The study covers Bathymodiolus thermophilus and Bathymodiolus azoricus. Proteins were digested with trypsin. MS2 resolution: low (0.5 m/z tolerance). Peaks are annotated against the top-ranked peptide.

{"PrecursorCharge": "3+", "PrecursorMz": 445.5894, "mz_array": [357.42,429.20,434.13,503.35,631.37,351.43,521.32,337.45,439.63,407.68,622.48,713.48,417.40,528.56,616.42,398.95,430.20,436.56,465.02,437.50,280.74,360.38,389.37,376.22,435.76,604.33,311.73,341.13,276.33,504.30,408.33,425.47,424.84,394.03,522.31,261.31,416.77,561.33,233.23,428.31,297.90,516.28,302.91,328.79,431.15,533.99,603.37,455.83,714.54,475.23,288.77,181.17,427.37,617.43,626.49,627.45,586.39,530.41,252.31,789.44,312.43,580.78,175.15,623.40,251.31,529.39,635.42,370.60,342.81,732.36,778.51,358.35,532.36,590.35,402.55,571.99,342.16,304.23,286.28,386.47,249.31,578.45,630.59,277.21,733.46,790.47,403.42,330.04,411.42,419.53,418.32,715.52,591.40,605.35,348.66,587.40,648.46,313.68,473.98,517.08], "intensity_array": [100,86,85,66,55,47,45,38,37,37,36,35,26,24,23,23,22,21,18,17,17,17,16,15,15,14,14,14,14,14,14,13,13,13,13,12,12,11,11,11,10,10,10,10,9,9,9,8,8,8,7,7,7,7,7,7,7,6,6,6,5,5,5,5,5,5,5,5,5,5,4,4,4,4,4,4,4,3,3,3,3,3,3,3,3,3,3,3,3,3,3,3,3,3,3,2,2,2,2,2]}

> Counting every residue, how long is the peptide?
The peptide is 12 residues long.

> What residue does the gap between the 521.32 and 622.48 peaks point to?
Gap: 101.16 | Match: threonine (T) | Residue mass: 101.05

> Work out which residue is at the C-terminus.
R, that is, arginine.

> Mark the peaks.
y1+ = 175.15 | b2-H2O+ = 233.23 | b5++ = 261.31 | y2+ = 276.33 | b6-H2O++ = 302.91 | b6++ = 311.73 | b7-H2O++ = 351.43 | y6++ = 357.42 | b7++ = 360.38 | y3+ = 389.37 | y7++ = 407.68 | b8++ = 416.77 | parent-H2O+++ = 439.63 | y8++ or b9-H2O++ = 465.02 | y4+ = 503.35 | b5+ = 521.32 | b5+ 13C = 522.31 | b6-H2O+ = 604.33 | y5+ = 616.42 | y5+ 13C = 617.43 | b6+ = 622.48 | b6+ 13C = 623.40 | y6+ = 713.48 | y6+ 13C = 714.54

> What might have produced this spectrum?
HIGVNTPINITR
Assignment confidence: very high